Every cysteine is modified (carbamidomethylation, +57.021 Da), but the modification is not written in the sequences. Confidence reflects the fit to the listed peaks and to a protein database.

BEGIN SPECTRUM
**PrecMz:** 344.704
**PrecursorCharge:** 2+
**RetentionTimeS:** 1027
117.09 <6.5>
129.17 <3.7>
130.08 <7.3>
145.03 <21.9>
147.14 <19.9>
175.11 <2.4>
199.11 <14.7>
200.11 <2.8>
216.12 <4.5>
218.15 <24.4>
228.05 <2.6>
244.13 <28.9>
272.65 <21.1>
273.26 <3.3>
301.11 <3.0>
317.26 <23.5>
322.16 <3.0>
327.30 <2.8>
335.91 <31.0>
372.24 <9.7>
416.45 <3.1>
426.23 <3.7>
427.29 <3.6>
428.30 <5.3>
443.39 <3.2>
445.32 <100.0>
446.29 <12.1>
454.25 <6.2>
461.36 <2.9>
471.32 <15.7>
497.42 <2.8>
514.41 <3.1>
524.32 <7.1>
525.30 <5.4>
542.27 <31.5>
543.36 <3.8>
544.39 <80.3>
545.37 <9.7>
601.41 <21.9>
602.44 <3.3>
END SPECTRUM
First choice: SGVQVAK
ID confidence: 0.99
Calculated monoisotopic mass: 687.3915 Da
Share of listed intensity explained: 89%
Backbone bonds with an ion: 6 of 6
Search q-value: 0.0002
Protein: Lipid uptake coordinator A (lucA, O69690)
Position in protein: 245-251
Order not shown by the fragments: none
Ions assigned: y4 445.32, y5 544.39, b6 542.27, p-H2O++ 335.91, b3 244.13, y2 218.15, y3 317.26, b2 145.03, y6 601.41, y5++ 272.65, y1 147.14, b5 471.32, y4 isotope 446.29, y5 isotope 545.37, b4 372.24, y1-NH3 130.08, b6-H2O 524.32, a2 117.09, b5-NH3 454.25, y4-NH3 428.30, a3 216.12, b6 isotope 543.36, y1-H2O 129.17, y6 isotope 602.44

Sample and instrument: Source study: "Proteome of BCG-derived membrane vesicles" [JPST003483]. The sample was sourced from Mycobacterium tuberculosis variant bovis BCG. Sample conditions: strain: BCG; material: membrane vesicles; extract: SDS-PAGE in-gel tryptic digest. The proteins underwent trypsin digestion. Analysis was carried out on LTQ Orbitrap Velos Pro. MS2 resolution: low (0.5 m/z tolerance).